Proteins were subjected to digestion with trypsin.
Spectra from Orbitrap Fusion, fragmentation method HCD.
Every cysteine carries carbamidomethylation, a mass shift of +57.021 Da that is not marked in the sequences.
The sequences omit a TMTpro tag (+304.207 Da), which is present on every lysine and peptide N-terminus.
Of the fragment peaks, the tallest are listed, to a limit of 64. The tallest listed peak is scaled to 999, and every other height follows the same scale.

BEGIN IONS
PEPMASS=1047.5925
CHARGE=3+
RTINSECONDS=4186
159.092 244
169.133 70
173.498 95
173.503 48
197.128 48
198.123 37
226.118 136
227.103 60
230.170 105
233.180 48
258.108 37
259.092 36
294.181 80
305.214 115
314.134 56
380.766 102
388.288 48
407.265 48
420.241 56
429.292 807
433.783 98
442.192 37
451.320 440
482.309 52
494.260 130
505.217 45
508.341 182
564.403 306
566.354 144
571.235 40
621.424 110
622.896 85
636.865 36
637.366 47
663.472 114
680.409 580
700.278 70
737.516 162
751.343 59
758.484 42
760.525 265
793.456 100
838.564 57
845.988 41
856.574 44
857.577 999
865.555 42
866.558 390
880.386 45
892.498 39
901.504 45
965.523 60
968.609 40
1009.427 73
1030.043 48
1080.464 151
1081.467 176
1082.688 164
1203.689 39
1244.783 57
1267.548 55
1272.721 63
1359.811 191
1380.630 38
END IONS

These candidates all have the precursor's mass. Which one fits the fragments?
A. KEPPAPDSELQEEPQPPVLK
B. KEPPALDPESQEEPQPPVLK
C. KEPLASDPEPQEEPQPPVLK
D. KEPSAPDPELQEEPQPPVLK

Result: B, KEPPALDPESQEEPQPPVLK. Series b and y, matched ions: 15 for A, 20 for B, 14 for C and 14 for D.

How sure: almost certain
Peak assignments: {"169.133": "internal PV-CO", "197.128": "internal PV", "198.123": "internal PQ-CO", "226.118": "internal PQ", "227.103": "internal EP", "258.108": "internal QE", "259.092": "internal EE", "294.181": "internal PPV", "305.214": "whole tag", "314.134": "internal PES", "380.766": "y4++", "407.265": "internal PPVL", "429.292": "y5++", "433.783": "b2++", "442.192": "internal PESQ", "451.320": "y1+", "482.309": "b3++", "494.260": "internal PPALD", "564.403": "y2+", "566.354": "b5++", "571.235": "internal PESQE", "622.896": "b6++", "663.472": "y3+", "680.409": "b7++", "700.278": "internal PESQEE", "737.516": "b1+", "760.525": "y4+", "793.456": "b9++", "838.564": "a2+", "857.577": "y5+", "866.558": "b2+", "965.523": "b12++", "968.609": "y6-NH3+", "1030.043": "b13++", "1082.688": "y7+", "1244.783": "b6+", "1359.811": "b7+"}
Probably co-isolated: DSEDEEAWIQETEPSAASTHLGK [z=3] - y2+ 508.341, y3+ 621.424, b4+ 751.343, y4+ 758.484, b5+ 880.386, b6+ 1009.427, b7+ 1080.464, y10+ 1272.721